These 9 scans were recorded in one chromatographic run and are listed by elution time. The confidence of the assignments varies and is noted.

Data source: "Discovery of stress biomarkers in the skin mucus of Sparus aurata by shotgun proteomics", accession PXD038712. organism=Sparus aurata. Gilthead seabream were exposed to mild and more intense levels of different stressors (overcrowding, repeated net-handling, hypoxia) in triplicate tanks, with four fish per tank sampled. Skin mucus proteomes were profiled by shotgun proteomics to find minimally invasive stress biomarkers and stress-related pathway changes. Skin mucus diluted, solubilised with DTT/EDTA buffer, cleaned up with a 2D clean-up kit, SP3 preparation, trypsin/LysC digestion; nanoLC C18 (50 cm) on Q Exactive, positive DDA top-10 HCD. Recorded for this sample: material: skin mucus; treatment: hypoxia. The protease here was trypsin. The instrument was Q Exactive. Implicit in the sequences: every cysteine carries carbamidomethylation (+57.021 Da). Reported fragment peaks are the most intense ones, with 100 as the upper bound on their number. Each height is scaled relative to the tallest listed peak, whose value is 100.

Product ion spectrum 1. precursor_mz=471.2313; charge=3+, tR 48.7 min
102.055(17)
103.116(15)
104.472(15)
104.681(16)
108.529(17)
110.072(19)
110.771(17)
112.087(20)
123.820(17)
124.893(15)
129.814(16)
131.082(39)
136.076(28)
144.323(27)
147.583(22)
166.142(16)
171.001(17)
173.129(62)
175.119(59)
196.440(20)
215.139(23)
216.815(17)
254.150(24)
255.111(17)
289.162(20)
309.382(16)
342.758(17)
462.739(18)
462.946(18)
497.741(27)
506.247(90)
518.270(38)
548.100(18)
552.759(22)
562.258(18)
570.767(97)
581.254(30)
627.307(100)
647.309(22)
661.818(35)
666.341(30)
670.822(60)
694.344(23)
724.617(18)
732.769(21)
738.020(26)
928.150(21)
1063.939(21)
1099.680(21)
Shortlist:
- ASLEGTLAETQNR, carrying a sodium ion in place of a proton (+21.982 Da) at an undetermined site (prob. 0.90)
Precursor neutral mass: 1410.672 Da
Peak annotations: 102.055 E immonium, 112.087 R-NH3 immonium, 131.082 a2, 175.119 y1, 215.139 internal-TL, 254.150 b3-H2O, 289.162 y2, 518.270 y4, 562.258 y10-NH3^2, 570.767 y10^2, 581.254 b6, 627.307 y11^2, 647.309 y5, 661.818 y12-H2O^2, 666.341 a7, 670.822 y12^2, 694.344 b7

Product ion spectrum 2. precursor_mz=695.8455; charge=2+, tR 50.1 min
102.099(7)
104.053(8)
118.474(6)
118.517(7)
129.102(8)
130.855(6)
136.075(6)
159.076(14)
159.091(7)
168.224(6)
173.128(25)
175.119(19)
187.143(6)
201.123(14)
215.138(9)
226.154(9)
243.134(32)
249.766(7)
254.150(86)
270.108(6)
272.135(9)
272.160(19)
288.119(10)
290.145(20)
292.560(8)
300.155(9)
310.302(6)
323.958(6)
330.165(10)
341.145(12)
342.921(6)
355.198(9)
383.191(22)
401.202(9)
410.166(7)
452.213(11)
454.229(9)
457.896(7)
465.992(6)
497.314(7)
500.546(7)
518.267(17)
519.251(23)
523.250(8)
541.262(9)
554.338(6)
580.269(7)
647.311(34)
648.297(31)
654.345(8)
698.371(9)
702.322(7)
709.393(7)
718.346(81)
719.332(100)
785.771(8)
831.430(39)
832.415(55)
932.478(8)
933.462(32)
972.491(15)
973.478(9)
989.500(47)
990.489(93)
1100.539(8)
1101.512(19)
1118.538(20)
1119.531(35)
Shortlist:
- ASLEGTLAETQN[+0.9840]R (prob. 0.90)
Matched intensity: 59% | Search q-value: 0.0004 | Precursor neutral mass: 1389.676 Da | Stretches of unproven order: A1-S2
Peak annotations: 159.076 b2, 173.128 internal-SL-CO, 175.119 y1, 187.143 internal-TL-CO, 201.123 internal-SL, 215.138 internal-TL, 243.134 internal-LE, 254.150 b3-H2O, 270.108 internal-EGT-H2O, 272.135 y2-H2O, 272.160 b3, 288.119 internal-EGT, 290.145 y2, 300.155 internal-LEG, 330.165 internal-SLE, 383.191 b4-H2O, 401.202 b4, 519.251 y4, 541.262 b6-H2O, 648.297 y5, 654.345 b7-H2O, 719.332 y6, 832.415 y7, 933.462 y8, 973.478 b10, 990.489 y9, 1101.512 y10-H2O, 1119.531 y10

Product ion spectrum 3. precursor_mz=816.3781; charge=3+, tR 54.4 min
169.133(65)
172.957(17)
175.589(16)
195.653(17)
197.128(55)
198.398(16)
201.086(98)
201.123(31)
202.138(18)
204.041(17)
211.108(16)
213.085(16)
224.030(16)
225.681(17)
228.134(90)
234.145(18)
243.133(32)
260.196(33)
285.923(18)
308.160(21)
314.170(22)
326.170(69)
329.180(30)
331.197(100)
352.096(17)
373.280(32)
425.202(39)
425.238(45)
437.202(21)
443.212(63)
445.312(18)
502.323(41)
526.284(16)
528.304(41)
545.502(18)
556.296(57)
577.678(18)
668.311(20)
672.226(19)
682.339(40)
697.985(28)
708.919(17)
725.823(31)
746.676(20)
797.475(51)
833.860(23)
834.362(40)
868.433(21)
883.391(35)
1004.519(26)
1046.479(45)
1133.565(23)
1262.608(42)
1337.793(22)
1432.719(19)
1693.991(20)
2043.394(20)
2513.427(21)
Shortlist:
- GVAEPVEVTDN[+0.9840]GDGTHSVSYTPSK (prob. 0.90)
Matched intensity: 33% | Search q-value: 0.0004 | Precursor neutral mass: 2446.112 Da | Stretches of unproven order: G1-A3, E4-E7, V8-D10, G12-H16, S19-T21, S23-K24
Peak annotations: 228.134 b3, 234.145 y2, 308.160 internal-EPV-H2O, 314.170 y3-NH3, 326.170 internal-EPV, 331.197 y3, 425.238 internal-PVEV, 437.202 internal-SVSY, 526.284 internal-PVEVT, 668.311 y13^2, 682.339 b7, 725.823 y14^2, 833.860 b17^2, 834.362 b17^2 iso1, 868.433 y8, 883.391 b18^2

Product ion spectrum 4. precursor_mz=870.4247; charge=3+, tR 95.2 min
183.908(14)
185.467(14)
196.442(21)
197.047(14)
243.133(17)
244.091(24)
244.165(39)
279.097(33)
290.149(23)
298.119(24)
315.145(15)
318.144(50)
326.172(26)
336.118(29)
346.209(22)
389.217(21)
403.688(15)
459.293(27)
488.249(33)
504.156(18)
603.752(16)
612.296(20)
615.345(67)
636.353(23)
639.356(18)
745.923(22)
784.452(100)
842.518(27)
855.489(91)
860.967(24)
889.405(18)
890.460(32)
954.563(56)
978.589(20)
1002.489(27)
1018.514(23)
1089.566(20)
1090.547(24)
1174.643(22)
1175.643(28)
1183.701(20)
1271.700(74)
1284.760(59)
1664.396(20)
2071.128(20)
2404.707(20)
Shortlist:
- IEGSGSVMSTACGTPGYVAPEVLAQK (prob. 0.85)
- IEGAGSVM[+15.9949]STACGTPGYVAPEVLAQK (prob. 0.05)
Different peptides fit this precursor.
Matched intensity: 43% | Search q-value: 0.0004 | Precursor neutral mass: 2608.252 Da | Stretches of unproven order: I1-E2, G3-T14, G16-Y17, P20-V22, A24-K26
Peak annotations, assuming the first: 243.133 b2, 318.144 internal-PGY, 326.172 internal-PEV, 346.209 y3, 459.293 y4, 488.249 internal-PGYVA, 612.296 b7-H2O, 636.353 y12^2, 784.452 y7, 855.489 y8, 954.563 y9, 1174.643 y11, 1175.643 y11 iso1, 1271.700 y12

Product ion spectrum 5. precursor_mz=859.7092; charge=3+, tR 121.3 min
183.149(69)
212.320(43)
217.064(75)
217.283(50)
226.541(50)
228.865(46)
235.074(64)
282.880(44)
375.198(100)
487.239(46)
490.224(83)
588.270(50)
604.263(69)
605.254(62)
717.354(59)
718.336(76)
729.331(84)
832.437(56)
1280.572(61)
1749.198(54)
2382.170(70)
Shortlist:
- NPFQQNMLSM[+15.9949]SECYILDN[+0.9840]GGNK (prob. 0.75)
- NPFQQNM[+15.9949]LSMSECYILDN[+0.9840]GGNK (prob. 0.15)
These differ only in where the modification sits.
Precursor neutral mass: 2576.106 Da
Peak annotations, assuming the first: 375.198 y4, 490.224 y5, 605.254 y6, 718.336 y7, 729.331 b6

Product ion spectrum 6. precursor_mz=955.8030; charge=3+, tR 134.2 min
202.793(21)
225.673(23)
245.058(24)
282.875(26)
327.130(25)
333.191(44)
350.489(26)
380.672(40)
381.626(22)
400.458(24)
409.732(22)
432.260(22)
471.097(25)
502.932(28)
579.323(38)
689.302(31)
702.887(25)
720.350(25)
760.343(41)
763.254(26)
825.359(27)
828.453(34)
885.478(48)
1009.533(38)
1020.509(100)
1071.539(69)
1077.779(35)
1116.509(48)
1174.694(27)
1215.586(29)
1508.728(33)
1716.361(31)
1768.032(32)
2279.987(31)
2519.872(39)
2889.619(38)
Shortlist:
- RAEM[+15.9949]ANAIDQYVSNTIGEGPDLAVWK as its M+1 isotope (prob. 0.90)
Matched intensity: 31% | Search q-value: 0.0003 | Precursor neutral mass: 2864.387 Da (M+1 peak) | Stretches of unproven order: R1-N6, I8-Q10, Y11-I16, G17-E18, P20-A23, W25-K26
Peak annotations: 333.191 y2, 380.672 b7^2, 432.260 y3, 689.302 b6, 760.343 b7, 828.453 y7, 885.478 y8, 1071.539 y10, 1116.509 b10

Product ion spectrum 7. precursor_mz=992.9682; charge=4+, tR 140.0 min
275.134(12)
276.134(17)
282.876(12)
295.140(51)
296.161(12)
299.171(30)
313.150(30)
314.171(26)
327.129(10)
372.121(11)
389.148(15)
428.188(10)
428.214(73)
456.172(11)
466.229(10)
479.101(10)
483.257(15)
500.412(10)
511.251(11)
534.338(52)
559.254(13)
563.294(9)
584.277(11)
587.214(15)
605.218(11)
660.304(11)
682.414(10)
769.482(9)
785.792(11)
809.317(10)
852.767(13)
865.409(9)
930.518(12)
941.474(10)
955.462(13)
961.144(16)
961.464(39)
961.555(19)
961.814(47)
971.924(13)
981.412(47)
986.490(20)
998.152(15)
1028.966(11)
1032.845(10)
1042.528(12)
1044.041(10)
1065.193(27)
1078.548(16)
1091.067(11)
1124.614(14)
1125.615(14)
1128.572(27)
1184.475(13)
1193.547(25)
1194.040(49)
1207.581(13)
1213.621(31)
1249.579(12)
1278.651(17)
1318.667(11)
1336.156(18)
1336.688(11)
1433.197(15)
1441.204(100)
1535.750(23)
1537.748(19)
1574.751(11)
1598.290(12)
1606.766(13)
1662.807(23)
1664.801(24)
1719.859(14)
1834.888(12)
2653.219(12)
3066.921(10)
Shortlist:
- AVQEMTDPSQPNDEGITALHN[+0.9840]AICGGHYNVVDFLVR (prob. 0.70)
- AVQEMTDPSQ[+0.9840]PNDEGITALHNAICGGHYNVVDFLVR (prob. 0.05)
- none of these (prob. 0.25)
These differ only in where the modification sits.
Precursor neutral mass: 3967.844 Da
Peak annotations, assuming the first: 295.140 internal-PSQ-H2O, 299.171 b3, 313.150 internal-PSQ, 314.171 internal-VVD, 327.129 internal-PND, 389.148 internal-QEM, 428.214 b4, 456.172 internal-PNDE, 534.338 y4, 559.254 b5, 660.304 b6, 852.767 y23^3, 961.464 y26^3, 961.555 y8, 986.490 y17^2, 1078.548 y19^2, 1124.614 y9, 1125.615 y9 iso1, 1278.651 y23^2, 1318.667 y11, 1336.156 y24^2, 1433.197 y26-NH3^2, 1535.750 y13, 1719.859 y15, 1834.888 y16

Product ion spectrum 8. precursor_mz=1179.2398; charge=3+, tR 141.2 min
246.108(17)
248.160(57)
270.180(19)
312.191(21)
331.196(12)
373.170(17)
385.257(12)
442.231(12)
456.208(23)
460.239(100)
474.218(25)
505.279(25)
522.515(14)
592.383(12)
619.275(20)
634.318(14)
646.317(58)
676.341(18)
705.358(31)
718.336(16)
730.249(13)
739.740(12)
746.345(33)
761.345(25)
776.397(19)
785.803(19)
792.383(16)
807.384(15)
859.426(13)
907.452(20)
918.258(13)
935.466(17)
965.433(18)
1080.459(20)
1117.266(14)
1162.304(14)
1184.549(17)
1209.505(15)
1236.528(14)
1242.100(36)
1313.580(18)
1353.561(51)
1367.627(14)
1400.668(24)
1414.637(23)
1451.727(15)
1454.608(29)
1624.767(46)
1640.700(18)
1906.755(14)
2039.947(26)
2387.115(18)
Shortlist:
- TSGLDYVAVM[+15.9949]PPHIADDLPLTENYMAAENMLK (prob. 0.90)
Matched intensity: 36% | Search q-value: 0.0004 | Precursor neutral mass: 3534.698 Da | Stretches of unproven order: T1-G3, L4-D5, Y6-V7, V9-M10, P11-L18, P19-L20, N23-M25, N29-K32
Peak annotations: 246.108 b3, 270.180 internal-VAV, 312.191 internal-PLT, 373.170 internal-SGLD, 456.208 b5-H2O, 474.218 b5, 505.279 y4, 619.275 b6-H2O, 634.318 y5, 705.358 y6, 718.336 b7-H2O, 776.397 y7, 807.384 b8, 1184.549 y10, 1242.100 y22^2, 1313.580 y11, 1400.668 y25^2, 1414.637 y12, 1624.767 y14

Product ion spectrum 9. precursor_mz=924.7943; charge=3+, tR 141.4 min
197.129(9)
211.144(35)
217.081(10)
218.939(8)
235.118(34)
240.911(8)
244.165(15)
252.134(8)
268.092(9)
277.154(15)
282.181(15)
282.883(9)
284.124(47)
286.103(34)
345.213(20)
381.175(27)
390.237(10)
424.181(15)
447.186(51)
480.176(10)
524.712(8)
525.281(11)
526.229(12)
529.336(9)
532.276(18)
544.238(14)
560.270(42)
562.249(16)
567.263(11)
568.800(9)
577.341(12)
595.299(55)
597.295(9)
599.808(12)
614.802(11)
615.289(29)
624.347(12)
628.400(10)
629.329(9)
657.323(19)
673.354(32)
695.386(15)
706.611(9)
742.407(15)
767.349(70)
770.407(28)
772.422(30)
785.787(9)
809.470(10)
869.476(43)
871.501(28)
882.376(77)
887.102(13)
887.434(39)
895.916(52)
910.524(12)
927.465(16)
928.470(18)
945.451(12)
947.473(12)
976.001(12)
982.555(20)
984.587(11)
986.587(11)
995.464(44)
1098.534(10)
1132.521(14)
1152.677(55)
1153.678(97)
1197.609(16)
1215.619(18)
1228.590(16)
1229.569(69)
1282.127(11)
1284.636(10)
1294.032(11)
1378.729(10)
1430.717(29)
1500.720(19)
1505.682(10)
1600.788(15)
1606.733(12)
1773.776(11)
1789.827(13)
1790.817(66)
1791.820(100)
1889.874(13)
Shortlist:
- LPPGEYLIVPSTFEPHLN[+0.9840]GDFCIR (prob. 0.99)
Matched intensity: 54% | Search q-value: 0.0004 | Precursor neutral mass: 2771.361 Da | Stretches of unproven order: P3-Y6, P10-S11, F13-E14, G19-D20, F21-R24
Peak annotations: 211.144 b2, 252.134 internal-PPG, 284.124 internal-PGE, 381.175 internal-PPGE, 390.237 internal-YLI, 447.186 internal-PGEY, 544.238 internal-PPGEY, 560.270 internal-PGEYL, 562.249 internal-PSTFE, 595.299 y4, 615.289 y10^2, 629.329 a6, 657.323 b6, 673.354 internal-PGEYLI, 742.407 a7, 767.349 y6, 770.407 b7, 882.376 y7, 887.102 y23^3, 887.434 y23^3 iso1, 895.916 y15^2, 945.451 y16^2, 982.555 b9, 995.464 y8, 1132.521 y9, 1229.569 y10, 1505.682 y12, 1606.733 y13, 1773.776 y15-NH3, 1790.817 y15, 1791.820 y15 iso1, 1889.874 y16